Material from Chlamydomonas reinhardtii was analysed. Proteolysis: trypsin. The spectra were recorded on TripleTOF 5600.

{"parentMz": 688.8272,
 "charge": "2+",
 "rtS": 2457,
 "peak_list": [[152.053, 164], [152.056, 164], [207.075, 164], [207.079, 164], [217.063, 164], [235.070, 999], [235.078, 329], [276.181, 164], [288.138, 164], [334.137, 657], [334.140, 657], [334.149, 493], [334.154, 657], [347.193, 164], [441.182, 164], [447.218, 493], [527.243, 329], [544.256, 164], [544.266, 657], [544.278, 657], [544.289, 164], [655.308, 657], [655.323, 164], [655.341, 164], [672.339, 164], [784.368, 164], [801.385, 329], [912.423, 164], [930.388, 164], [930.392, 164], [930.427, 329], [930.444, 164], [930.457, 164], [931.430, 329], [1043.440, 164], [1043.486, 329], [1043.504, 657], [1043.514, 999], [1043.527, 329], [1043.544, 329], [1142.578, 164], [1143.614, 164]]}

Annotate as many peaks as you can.
447.218 y4, 544.278 y5, 672.339 y6, 801.385 y7, 1043.504 y9, 1142.578 y10, 235.078 b2, 334.140 b3, 930.427 b8, 527.243 y5-NH3, 655.308 y6-NH3, 784.368 y7-NH3, 217.063 b2-H2O, 912.423 b8-H2O, 207.079 a2, 931.430 b8 isotope

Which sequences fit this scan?
M(ox)SVIEEQPNGEK, probability 99%